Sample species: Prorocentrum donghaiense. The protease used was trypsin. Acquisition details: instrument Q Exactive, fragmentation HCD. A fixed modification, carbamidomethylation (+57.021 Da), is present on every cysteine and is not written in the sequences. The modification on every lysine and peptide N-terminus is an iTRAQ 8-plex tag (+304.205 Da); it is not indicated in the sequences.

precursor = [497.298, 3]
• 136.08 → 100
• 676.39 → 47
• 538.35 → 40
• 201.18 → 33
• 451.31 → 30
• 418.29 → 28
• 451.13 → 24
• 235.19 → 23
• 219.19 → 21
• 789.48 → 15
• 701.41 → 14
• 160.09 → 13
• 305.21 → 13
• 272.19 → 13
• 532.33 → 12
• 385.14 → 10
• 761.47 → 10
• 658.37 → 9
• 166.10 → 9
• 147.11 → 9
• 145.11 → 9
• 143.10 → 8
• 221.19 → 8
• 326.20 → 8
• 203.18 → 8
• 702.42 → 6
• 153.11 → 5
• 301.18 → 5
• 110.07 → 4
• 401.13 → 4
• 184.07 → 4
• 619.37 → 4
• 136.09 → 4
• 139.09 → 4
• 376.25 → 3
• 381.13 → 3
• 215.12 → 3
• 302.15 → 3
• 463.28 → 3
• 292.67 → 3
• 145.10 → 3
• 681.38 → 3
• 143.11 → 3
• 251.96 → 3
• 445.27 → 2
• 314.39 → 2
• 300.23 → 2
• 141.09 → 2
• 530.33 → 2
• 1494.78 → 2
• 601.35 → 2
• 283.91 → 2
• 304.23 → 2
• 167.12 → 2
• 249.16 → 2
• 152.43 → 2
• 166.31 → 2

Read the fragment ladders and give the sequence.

The precursor at m/z 497.298 with charge 3+ has a neutral mass of 1488.872 Da.

In the y series, reading runs from the C-terminus and begins at water plus a proton (19.018):
y1 451.31: +432.29 = K(+304.21)
y2 538.35: +87.04 = S
y3 701.41: +163.06 = Y
Going from the last y ion to the whole peptide (MH+): 788.47 = an unread stretch

We read the b series from the N-terminus, starting from a proton (1.007):
b1 418.29: +417.28 = L/I with the terminal +304.21
b2 532.33: +114.04 = N
b3 619.37: +87.04 = S
b4 676.39: +57.02 = G
b5 789.48: +113.09 = L/I
(MH+ - H2O) less the final b ion: 682.39 = an unread stretch

Record: peptide LNSGLYSK, matched; mass 1488.876 Da, calculated. These steps cannot tell L from I.

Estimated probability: 99%
Peak assignments:
m/z 451.31: y1
m/z 538.35: y2
m/z 701.41: y3
m/z 418.29: b1
m/z 532.33: b2
m/z 619.37: b3
m/z 676.39: b4
m/z 789.48: b5
m/z 601.35: b3-H2O
m/z 658.37: b4-H2O
m/z 761.47: a5
m/z 136.08: Imm-Y
m/z 305.21: tag ion